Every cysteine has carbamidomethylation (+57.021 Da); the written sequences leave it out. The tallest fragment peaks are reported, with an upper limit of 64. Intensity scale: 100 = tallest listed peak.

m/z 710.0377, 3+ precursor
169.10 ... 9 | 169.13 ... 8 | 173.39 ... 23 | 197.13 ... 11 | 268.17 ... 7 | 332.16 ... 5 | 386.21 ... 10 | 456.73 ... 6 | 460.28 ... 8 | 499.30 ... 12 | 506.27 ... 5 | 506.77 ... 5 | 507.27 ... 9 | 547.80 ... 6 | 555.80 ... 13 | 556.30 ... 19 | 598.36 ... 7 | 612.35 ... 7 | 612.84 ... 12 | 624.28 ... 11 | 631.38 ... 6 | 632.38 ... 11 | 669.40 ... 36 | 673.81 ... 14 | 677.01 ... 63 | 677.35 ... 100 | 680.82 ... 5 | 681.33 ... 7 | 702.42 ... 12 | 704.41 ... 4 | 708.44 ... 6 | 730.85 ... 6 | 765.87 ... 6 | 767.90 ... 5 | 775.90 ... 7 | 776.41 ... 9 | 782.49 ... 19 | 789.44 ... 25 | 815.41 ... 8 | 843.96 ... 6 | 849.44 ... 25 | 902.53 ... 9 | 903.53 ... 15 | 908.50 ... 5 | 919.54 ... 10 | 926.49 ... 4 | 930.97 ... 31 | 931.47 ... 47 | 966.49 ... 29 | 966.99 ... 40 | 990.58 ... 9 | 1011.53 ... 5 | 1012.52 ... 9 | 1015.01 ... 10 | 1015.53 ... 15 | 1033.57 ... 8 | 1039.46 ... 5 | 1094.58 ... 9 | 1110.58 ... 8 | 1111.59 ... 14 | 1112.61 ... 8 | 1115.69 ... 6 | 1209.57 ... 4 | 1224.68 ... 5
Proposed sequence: VPAYFW(diox)ENVAHIAVLPNR, fairly confident, 85%
Modifications: dioxidation on W6
Formula: C100H146N26O26
Error: +0.5 ppm
Share of listed intensity explained: 61%
Cleavages seen: 13 of 17
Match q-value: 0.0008
Organism: Ferrimicrobium acidiphilum
Order taken from the database: W6-N8, P16-R18
Peak assignments:
a2 169.13
b2 197.13
b3 268.17
internal PAY 332.16
y3 386.21
y8++ 460.28
y4 499.30
y5 598.36
y6 669.40
b11++ 673.81
y17+++ 677.01
y17+++ 13C 677.35
b13++ 765.87
y13++ 775.90
y7 782.49
b14++ 815.41
y14++ 849.44
y8-NH3 902.53
y8 919.54
y15++ 930.97
y15++ 13C 931.47
y16++ 966.49
y16++ 13C 966.99
y9 990.58
y17++ 1015.01
b8 1039.46
b10 1209.57

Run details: The sample was obtained from Ferrimicrobium acidiphilum DSM 19497. Conditions of this sample: run type: fraction series; strain: DSM 19497; material: cells; fraction: basic reverse phase fraction 06. Proteins were proteolysed with trypsin. MS/MS on Orbitrap Fusion, fragmentation by HCD.